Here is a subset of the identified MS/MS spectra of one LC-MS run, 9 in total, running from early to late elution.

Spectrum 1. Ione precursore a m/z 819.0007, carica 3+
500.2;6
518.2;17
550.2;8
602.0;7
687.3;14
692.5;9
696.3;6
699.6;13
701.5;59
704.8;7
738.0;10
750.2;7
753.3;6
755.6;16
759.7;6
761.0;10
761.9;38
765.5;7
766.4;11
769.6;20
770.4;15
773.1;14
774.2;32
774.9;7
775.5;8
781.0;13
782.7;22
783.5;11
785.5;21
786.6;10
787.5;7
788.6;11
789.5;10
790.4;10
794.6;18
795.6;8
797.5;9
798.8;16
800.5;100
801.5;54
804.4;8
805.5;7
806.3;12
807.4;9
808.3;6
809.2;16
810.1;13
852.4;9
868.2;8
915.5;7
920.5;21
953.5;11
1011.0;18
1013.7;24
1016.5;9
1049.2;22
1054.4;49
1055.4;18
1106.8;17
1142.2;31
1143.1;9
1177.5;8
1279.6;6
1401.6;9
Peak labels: 800.5 [y6] | 701.5 [y12^2+] | 801.5 [y6 isotope] | 1054.4 [b11] | 761.9 [y21^3+ or b16-18^2+] | 1142.2 [y21^2+] | 1013.7 [y18^2+] | 1049.2 [y19^2+] | 785.5 [y22^3+ or y14-18^2+] | 920.5 [y16^2+] | 1055.4 [b11 isotope] | 794.6 [y14^2+] | 1011.0 [b20^2+] | 1106.8 [y20^2+] | 687.3 [y5] | 953.5 [b19^2+] | 1016.5 [y8] | 1401.6 [y12] | 1177.5 [y22^2+] | 550.2 [y4] | 868.2 [b9] | 915.5 [y7] | 753.3 [b8] | 1279.6 [b14]
ID: TAADAGEHDGEPGAC[Carbamidomethyl]TDLHDQC[Carbamidomethyl]K (firm, 99%)
Calculated monoisotopic mass: 2453.9812 Da; Bonds covered: 16 of 22; Protein: procollagen-proline 4-dioxygenase (CHLRE_04g217931v5, A0A2K3DTH5); Protein positions: 271-293; Observed mass: 2453.980 Da

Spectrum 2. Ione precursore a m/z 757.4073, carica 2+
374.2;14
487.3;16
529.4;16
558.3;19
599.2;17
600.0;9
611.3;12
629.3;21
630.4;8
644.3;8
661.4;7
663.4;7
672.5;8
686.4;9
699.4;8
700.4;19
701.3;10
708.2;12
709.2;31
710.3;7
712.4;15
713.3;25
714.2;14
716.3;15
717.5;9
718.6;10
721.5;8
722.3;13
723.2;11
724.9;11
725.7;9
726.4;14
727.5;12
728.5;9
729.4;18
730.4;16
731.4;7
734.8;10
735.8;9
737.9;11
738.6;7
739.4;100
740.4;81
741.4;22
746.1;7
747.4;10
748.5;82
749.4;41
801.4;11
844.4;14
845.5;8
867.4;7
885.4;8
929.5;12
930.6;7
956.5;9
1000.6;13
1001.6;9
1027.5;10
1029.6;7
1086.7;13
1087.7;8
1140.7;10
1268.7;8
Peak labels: 748.5 [prec-18^2+] | 713.3 [b8] | 629.3 [y6] | 700.4 [y7] | 558.3 [y5] | 487.3 [y4] | 714.2 [b8 isotope] | 374.2 [y3] | 1000.6 [y10] | 611.3 [y6-18] | 929.5 [y9] | 801.4 [y8] | 1140.7 [b13] | 1027.5 [b12] | 701.3 [y7 isotope] | 1001.6 [y10 isotope] | 956.5 [b11] | 686.4 [y14^2+] | 630.4 [y6 isotope] | 885.4 [b10] | 1268.7 [b14] | 930.6 [y9 isotope] | 867.4 [b10-18]
ID: AAAATQAQTAAALQAR (firm, 99%)
Calculated monoisotopic mass: 1512.8009 Da; Bonds covered: 10 of 15; Protein: PX domain-containing protein (CHLRE_11g467681v5, A0A2K3D7N4); Protein positions: 650-665; Observed mass: 1512.800 Da

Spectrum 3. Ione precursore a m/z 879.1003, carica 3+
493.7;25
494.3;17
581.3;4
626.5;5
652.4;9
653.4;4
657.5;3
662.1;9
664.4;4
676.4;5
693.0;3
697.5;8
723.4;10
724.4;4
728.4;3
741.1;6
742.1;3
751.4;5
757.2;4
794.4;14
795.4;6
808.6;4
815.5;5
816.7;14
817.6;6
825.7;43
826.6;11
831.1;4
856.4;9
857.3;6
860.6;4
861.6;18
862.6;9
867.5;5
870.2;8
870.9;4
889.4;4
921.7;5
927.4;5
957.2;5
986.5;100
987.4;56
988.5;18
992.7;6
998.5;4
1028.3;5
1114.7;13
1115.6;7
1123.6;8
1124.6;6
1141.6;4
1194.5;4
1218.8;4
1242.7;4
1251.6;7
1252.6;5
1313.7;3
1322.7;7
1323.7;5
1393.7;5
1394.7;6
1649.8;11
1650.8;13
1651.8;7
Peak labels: 986.5 [y9] | 987.4 [y9 isotope] | 825.7 [b20^2+] | 493.7 [y9^2+] | 794.4 [b10] | 816.7 [b20-18^2+] | 1114.7 [y10 or b25^2+] | 1650.8 [b20 isotope] | 1649.8 [b20] | 723.4 [b9] | 662.1 [b17^2+] | 652.4 [b8] | 1123.6 [b14] | 697.5 [b18^2+] | 1251.6 [b16] | 1322.7 [b17] | 1124.6 [b14 isotope] | 795.4 [b10 isotope] | 1394.7 [b18 isotope] | 992.7 [y21^2+] | 921.7 [y19^2+] | 626.5 [b16^2+] | 1393.7 [b18] | 1323.7 [b17 isotope] | 957.2 [y20^2+] | 1252.6 [b16 isotope] | 653.4 [b8 isotope] | 889.4 [y8] | 724.4 [b9 isotope] | 1242.7 [y11] | 1218.8 [y27^2+] | 757.2 [y15^2+] | 581.3 [b7] | 664.4 [y6] | 728.4 [y14^2+] | 693.0 [y13^2+] | 657.5 [y12^2+] | 1313.7 [y12]
ID: QAPAAAAAAASNGAGAAAQQPPQQQSSSK (firm, 98%)
Calculated monoisotopic mass: 2634.2746 Da; Bonds covered: 13 of 28; Protein: CBM20 domain-containing protein (CHLRE_17g719900v5, A0A2K3CQ83); Protein positions: 156-184; Observed mass: 2634.279 Da

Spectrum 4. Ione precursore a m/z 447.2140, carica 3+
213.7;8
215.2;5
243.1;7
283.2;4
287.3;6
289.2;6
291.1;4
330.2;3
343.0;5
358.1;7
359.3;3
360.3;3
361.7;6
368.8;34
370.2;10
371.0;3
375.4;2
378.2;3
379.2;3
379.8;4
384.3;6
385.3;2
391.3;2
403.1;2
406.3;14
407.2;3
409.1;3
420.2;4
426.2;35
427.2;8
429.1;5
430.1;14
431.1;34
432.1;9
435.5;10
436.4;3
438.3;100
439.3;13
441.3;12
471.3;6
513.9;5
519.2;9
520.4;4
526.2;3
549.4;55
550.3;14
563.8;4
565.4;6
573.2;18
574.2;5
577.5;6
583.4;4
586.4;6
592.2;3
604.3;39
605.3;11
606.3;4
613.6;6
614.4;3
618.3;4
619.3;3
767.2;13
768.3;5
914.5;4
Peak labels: 604.3 [b5] | 426.2 [y3] | 368.8 [y5^2+] | 573.2 [y4] | 767.2 [b6] | 441.3 [prec-18^3+] | 605.3 [b5 isotope] | 427.2 [y3 isotope] | 213.7 [y3^2+] | 384.3 [b6^2+] | 289.2 [y2] | 471.3 [b4-18] | 574.2 [y4 isotope] | 768.3 [b6 isotope] | 914.5 [b7] | 563.8 [y8^2+] | 583.4 [b9^2+]
ID: GRFQDYFHNR (firm, 99%)
Calculated monoisotopic mass: 1338.6218 Da; Bonds covered: 6 of 9; Protein: E1 ubiquitin-activating enzyme (CHLRE_09g386400v5, A8J1C1); Protein positions: 713-722; Observed mass: 1338.620 Da

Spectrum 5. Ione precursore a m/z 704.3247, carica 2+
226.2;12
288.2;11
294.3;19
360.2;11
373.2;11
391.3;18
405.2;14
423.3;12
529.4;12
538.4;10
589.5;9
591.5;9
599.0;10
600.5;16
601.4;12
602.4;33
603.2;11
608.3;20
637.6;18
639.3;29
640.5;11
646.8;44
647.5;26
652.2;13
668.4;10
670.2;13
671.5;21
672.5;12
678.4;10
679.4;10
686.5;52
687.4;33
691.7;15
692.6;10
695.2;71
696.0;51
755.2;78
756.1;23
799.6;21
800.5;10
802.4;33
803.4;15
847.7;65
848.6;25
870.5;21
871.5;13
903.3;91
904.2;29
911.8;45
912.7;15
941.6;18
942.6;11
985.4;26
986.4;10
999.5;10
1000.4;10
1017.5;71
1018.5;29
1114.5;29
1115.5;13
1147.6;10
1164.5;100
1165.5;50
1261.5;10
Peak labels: 1164.5 [y9] | 903.3 [y7] | 1017.5 [y8] | 695.2 [prec-18^2+] | 1165.5 [y9 isotope] | 646.8 [y10^2+] | 802.4 [y6] | 1114.5 [b9] | 904.2 [y7 isotope] | 1018.5 [y8 isotope] | 639.3 [y5] | 985.4 [b8] | 870.5 [b7] | 294.3 [y2] | 391.3 [b3] | 803.4 [y6 isotope] | 405.2 [y3-18] | 1115.5 [b9 isotope] | 871.5 [b7 isotope] | 423.3 [y3] | 226.2 [b2-18] | 373.2 [b3-18] | 640.5 [y5 isotope] | 1261.5 [b10] | 986.4 [b8 isotope] | 538.4 [y4] | 1147.6 [y9-17] | 1000.4 [y8-17]
ID: DKFNTYTDEFK (firm, 99%)
Calculated monoisotopic mass: 1406.6354 Da; Bonds covered: 10 of 10; Protein: Dynein regulatory complex subunit 3 (DRC3, A8IVX2); Protein positions: 278-288; Observed mass: 1406.635 Da

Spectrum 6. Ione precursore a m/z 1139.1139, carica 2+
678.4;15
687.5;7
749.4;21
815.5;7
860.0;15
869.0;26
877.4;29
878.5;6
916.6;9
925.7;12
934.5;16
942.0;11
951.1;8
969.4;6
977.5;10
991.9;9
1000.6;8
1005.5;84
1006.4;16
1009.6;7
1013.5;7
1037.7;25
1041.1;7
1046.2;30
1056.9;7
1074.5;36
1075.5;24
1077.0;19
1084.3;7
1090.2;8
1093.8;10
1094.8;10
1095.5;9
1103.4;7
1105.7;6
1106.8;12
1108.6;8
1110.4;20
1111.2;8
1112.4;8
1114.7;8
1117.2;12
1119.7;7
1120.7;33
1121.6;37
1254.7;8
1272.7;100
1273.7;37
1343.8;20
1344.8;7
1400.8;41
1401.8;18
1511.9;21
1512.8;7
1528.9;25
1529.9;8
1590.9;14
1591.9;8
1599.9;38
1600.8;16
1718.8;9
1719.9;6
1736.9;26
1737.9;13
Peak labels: 1272.7 [y14] | 1005.5 [b10] | 1400.8 [y16] | 1599.9 [y18] | 1273.7 [y14 isotope] | 1074.5 [y12] | 1046.2 [y22^2+] | 877.4 [b8] | 869.0 [y19^2+] | 1736.9 [y19] | 1528.9 [y17] | 1075.5 [y12 isotope] | 1511.9 [y17-17] | 749.4 [b7] | 1343.8 [y15] | 1401.8 [y16 isotope] | 934.5 [b9] | 1600.8 [y18 isotope] | 1006.4 [b10 isotope] | 678.4 [b6] | 860.0 [b19^2+ or y19-18^2+] | 1590.9 [b17] | 1737.9 [y19 isotope] | 925.7 [y20^2+] | 977.5 [a10] | 1718.8 [b19] | 916.6 [y10] | 1254.7 [y14-18] | 1591.9 [b17 isotope] | 1529.9 [y17 isotope] | 815.5 [y9] | 1344.8 [y15 isotope] | 687.5 [y7] | 1009.6 [b22^2+] | 1512.8 [y17-17 isotope] | 878.5 [b8 isotope]
ID: ADQIIHAQGAPTGTTGAGATVVLK (firm, 99%)
Calculated monoisotopic mass: 2276.2125 Da; Bonds covered: 14 of 23; Protein: Protein kinase domain-containing protein (CHLRE_10g455000v5, A0A2K3DBF5); Protein positions: 59-82; Observed mass: 2276.213 Da

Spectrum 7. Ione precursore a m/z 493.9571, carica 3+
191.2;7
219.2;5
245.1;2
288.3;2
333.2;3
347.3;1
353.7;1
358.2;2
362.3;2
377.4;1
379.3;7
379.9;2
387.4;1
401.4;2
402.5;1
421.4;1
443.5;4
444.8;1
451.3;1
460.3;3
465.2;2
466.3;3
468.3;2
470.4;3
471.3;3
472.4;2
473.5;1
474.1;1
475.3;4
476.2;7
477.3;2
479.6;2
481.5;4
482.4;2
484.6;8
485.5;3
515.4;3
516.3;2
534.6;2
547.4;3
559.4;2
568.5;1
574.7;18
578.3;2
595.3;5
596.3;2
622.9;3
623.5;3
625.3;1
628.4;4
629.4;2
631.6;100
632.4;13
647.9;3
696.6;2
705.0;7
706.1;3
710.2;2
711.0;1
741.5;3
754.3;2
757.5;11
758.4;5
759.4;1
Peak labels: 631.6 [y11^2+] | 574.7 [y10^2+] | 757.5 [y7] | 705.0 [y12^2+] | 379.3 [y7^2+] | 191.2 [a2] | 219.2 [b2] | 758.4 [y7 isotope] | 595.3 [b5] | 547.4 [y5] | 460.3 [y4] | 333.2 [b3] | 362.3 [b6^2+] | 596.3 [b5 isotope]
ID: AFNYVKPISLLSK (firm, 99%)
Calculated monoisotopic mass: 1478.8497 Da; Bonds covered: 7 of 12; Protein: UBA domain-containing protein (CHLRE_01g030550v5, A0A2K3E6Q3); Protein positions: 332-344; Observed mass: 1478.849 Da

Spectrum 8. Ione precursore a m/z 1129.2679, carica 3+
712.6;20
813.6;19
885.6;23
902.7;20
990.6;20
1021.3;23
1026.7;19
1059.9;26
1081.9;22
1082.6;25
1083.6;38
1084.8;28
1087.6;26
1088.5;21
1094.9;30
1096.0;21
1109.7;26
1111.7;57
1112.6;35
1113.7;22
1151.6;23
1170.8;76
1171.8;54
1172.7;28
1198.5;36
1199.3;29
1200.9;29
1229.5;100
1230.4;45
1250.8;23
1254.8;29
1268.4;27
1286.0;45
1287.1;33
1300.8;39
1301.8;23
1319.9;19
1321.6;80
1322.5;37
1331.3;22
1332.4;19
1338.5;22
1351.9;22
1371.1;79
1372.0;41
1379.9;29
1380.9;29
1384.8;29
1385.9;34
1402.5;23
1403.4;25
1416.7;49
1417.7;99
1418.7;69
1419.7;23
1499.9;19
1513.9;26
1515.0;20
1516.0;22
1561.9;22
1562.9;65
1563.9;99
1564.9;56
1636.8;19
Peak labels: 1229.5 [y23^2+] | 1321.6 [y25^2+] | 1371.1 [y26^2+] | 1286.0 [y24^2+] | 1200.9 [y22^2+] | 1516.0 [y13] | 712.6 [y6] | 1026.7 [y9]
ID: AAFAGDIVAIGGLKDVVTGDTLC[Carbamidomethyl]DDKAPIILEK (good, 90%)
Calculated monoisotopic mass: 3384.7851 Da; Bonds covered: 8 of 32; Protein: Elongation factor G, chloroplastic (CHLRE_02g076250v5, A0A2K3E076); Protein positions: 447-479; Observed mass: 3384.782 Da

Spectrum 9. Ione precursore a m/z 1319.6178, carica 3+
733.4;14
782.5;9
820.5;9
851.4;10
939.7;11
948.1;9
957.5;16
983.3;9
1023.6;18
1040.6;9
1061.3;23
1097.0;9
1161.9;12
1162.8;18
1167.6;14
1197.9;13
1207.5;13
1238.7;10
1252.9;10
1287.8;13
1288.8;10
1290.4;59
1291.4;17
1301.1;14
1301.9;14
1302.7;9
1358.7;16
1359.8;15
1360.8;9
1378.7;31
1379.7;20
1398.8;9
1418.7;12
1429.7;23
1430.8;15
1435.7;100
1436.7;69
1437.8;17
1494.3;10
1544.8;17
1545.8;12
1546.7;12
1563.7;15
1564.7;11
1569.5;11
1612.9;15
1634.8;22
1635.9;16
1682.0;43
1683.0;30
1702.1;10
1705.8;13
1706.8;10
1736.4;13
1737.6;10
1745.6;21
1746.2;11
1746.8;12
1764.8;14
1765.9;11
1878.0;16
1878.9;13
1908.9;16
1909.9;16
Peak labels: 1435.7 [y14] | 1436.7 [y14 isotope] | 1290.4 [b27^2+] | 1378.7 [y13] | 1429.7 [b15] | 1061.3 [b22^2+] | 1634.8 [y16] | 1745.6 [y35^2+] | 1379.7 [y13 isotope] | 1023.6 [y9] | 1544.8 [b16] | 1358.7 [b14] | 1878.0 [b19 or y38-18^2+] | 1635.9 [y16 isotope] | 1563.7 [y15] | 1430.8 [b15 isotope] | 1359.8 [b14 isotope] | 1612.9 [y32^2+] | 1764.8 [b18] | 1167.6 [y11] | 733.4 [b8] | 1287.8 [b13] | 1705.8 [y17] | 1197.9 [b25^2+] | 1545.8 [b16 isotope] | 1746.8 [b18-18] | 1569.5 [y31^2+] | 1564.7 [y15 isotope] | 1765.9 [b18 isotope] | 1706.8 [y17 isotope] | 1288.8 [b13 isotope] | 851.4 [y7] | 983.3 [y20^2+] | 1040.6 [y21^2+] | 820.5 [b9] | 782.5 [y15^2+] | 1097.0 [y22^2+]
ID: ALGPEPPASPEQLAADGYLDAGMAAQGPNGSGDYEAALER (good, 90%)
Calculated monoisotopic mass: 3955.8170 Da; Bonds covered: 19 of 39; Protein: PPM-type phosphatase domain-containing protein (CHLRE_03g201400v5, A0A2K3DZC7); Protein positions: 421-460; Observed mass: 3955.832 Da

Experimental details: Species of origin: Chlamydomonas reinhardtii. Co-fractionation mass spectrometry (CF-MS) of Chlamydomonas reinhardtii native protein extracts, used to find conserved plant protein complexes. Whole-organism extract of strain UTEX 90 was separated by size exclusion and by ion exchange chromatography. An attempted nuclear extract of the cell-wall-less strain UTEX 2337 was separated by size exclusion. Each fraction was analysed by LC-MS/MS. Conditions of this sample: run type: fraction series; material: whole cells; fraction: 50. Digest: trypsin. Dissociation method: CID. Low-resolution MS/MS; allow 0.5 m/z on fragment masses.